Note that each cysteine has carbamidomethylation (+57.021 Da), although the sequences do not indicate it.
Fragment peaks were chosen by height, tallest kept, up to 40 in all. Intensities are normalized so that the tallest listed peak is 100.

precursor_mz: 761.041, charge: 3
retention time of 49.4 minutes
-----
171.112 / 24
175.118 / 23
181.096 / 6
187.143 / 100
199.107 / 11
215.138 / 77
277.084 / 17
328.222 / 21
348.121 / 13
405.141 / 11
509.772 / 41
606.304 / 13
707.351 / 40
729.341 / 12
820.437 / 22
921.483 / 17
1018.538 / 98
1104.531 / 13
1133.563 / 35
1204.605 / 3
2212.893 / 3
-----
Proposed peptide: TLLETTAQ(+0.98)M(+15.99)AADPTLTTSAQ(+0.98)AK
Est. probability: 70%
Alternatives: TLLETTAQM(+15.99)AADPTLTTSAQ(+0.98)AK via the M+1 peak, probability 10%
Observed mass: 2280.101 Da
Assigned peaks under the best match: 171.112 (int PT-CO) | 181.096 (int PT-H2O) | 187.143 (a2) | 199.107 (int PT) | 215.138 (b2) | 277.084 (int Q(+0.98)M(+15.99)) | 328.222 (b3) | 348.121 (int AQ(+0.98)M(+15.99)) | 405.141 (int M(+15.99)AAD) | 509.772 (y10++) | 606.304 (y6) | 707.351 (y7) | 820.437 (y8) | 921.483 (y9) | 1018.538 (y10) | 1133.563 (y11) | 1204.605 (y12)

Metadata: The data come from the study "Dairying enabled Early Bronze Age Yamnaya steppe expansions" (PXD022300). The sample: organism: Homo sapiens; material: dental calculus (ancient). Peptides were produced with trypsin as the protease. Run on Q Exactive HF.